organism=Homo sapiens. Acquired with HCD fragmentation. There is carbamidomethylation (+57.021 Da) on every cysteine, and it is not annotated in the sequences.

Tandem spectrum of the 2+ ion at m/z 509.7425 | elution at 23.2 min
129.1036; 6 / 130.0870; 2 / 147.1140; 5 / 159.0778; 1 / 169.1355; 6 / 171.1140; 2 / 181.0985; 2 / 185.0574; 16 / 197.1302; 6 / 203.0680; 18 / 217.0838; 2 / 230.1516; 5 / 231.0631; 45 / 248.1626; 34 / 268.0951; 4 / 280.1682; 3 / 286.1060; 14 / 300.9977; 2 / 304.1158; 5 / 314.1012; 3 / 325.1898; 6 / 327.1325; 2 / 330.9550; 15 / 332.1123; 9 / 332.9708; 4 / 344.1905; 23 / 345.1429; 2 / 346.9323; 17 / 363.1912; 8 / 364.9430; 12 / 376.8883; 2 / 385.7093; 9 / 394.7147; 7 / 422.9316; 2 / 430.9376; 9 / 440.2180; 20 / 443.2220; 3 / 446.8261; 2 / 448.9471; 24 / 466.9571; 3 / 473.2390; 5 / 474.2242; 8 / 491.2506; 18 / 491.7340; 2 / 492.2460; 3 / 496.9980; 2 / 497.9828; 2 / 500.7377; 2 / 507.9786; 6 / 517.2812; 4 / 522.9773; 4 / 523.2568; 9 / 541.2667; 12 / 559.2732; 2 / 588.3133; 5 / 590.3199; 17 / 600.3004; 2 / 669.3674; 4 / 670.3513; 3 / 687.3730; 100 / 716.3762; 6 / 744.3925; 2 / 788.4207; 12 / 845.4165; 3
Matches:
- DDTPVQDTK: almost certain, 99%
Modifications: none | Theoretical neutral mass: 1017.4615 Da | Cleavages seen: 7 of 8 | Protein: CapZ-interacting protein (RCSD1, Q6JBY9) | Position in protein: 407-415 | Residues the ladder does not order: none
Identified fragments:
129.1036; 6 = y(1)-H2O / 130.0870; 2 = y(1)-NH3 / 147.1140; 5 = y(1) / 159.0778; 1 = ? / 169.1355; 6 = internal PV-CO / 171.1140; 2 = ? / 181.0985; 2 = ? / 185.0574; 16 = ? / 197.1302; 6 = internal PV / 203.0680; 18 = a(2) / 217.0838; 2 = internal DT / 230.1516; 5 = y(2)-H2O / 231.0631; 45 = b(2) / 248.1626; 34 = y(2) / 268.0951; 4 = ? / 280.1682; 3 = ? / 286.1060; 14 = ? / 300.9977; 2 = ? / 304.1158; 5 = a(3) / 314.1012; 3 = b(3)-H2O / 325.1898; 6 = internal PVQ / 327.1325; 2 = internal QDT-H2O / 330.9550; 15 = ? / 332.1123; 9 = b(3) / 332.9708; 4 = ? / 344.1905; 23 = y(6)^2 / 345.1429; 2 = internal QDT / 346.9323; 17 = ? / 363.1912; 8 = y(3) / 364.9430; 12 = ? / 376.8883; 2 = ? / 385.7093; 9 = y(7)-H2O^2 / 394.7147; 7 = y(7)^2 / 422.9316; 2 = ? / 430.9376; 9 = ? / 440.2180; 20 = internal PVQD / 443.2220; 3 = y(8)-H2O^2 / 446.8261; 2 = ? / 448.9471; 24 = ? / 466.9571; 3 = ? / 473.2390; 5 = y(4)-H2O / 474.2242; 8 = y(4)-NH3 / 491.2506; 18 = y(4) / 491.7340; 2 = ? / 492.2460; 3 = ? / 496.9980; 2 = ? / 497.9828; 2 = ? / 500.7377; 2 = parent-H2O^2 / 507.9786; 6 = ? / 517.2812; 4 = ? / 522.9773; 4 = ? / 523.2568; 9 = ? / 541.2667; 12 = internal PVQDT / 559.2732; 2 = ? / 588.3133; 5 = ? / 590.3199; 17 = y(5) / 600.3004; 2 = ? / 669.3674; 4 = y(6)-H2O / 670.3513; 3 = y(6)-NH3 / 687.3730; 100 = y(6) / 716.3762; 6 = ? / 744.3925; 2 = ? / 788.4207; 12 = y(7) / 845.4165; 3 = ?
Likely also present: SSEGAAGEGVR, charge 2, m/z 510.25; its peaks: y(5) 517.28, y(6) 588.31, y(8) 716.38, y(9) 845.42